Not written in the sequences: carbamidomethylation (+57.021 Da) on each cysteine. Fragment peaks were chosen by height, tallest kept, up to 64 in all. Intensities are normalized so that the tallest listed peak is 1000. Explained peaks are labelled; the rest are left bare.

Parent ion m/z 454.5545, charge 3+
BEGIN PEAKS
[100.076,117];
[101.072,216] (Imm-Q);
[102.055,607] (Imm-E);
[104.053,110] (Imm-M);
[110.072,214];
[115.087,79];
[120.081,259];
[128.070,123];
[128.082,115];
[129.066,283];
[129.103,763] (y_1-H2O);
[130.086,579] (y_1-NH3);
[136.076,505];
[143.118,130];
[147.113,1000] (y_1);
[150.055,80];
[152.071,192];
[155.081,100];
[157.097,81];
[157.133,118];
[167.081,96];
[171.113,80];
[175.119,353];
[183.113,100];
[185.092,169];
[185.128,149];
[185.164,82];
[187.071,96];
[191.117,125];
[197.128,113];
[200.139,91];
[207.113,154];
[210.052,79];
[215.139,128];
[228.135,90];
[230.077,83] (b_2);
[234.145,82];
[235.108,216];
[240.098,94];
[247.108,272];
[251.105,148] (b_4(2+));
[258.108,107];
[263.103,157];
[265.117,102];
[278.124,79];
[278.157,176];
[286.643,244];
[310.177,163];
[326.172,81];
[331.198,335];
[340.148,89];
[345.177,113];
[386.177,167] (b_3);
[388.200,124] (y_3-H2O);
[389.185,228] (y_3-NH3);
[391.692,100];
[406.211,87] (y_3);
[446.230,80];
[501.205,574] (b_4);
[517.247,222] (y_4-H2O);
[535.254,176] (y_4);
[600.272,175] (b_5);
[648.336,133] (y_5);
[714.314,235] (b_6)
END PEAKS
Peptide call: DNRDVNLEQMK
Confidence: high, 99%
Mods: none
Precursor mass error: +0.8 ppm
Explained intensity: 45%
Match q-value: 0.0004
Source protein: ATPase family AAA domain-containing protein 3 (atad-3, Q20748)
Position in protein: 199-209
Protein's organism: Caenorhabditis elegans
Residues the ladder does not order: D1-N2, Q9-M10

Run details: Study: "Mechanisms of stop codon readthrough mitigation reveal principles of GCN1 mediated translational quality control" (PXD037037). Species listed for the study: Caenorhabditis elegans and Homo sapiens. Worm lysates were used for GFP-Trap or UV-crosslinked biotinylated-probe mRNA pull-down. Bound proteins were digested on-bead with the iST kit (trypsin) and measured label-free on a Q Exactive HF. Peptides were produced with trypsin as the protease. Fragmentation: HCD; instrument: Q Exactive HF.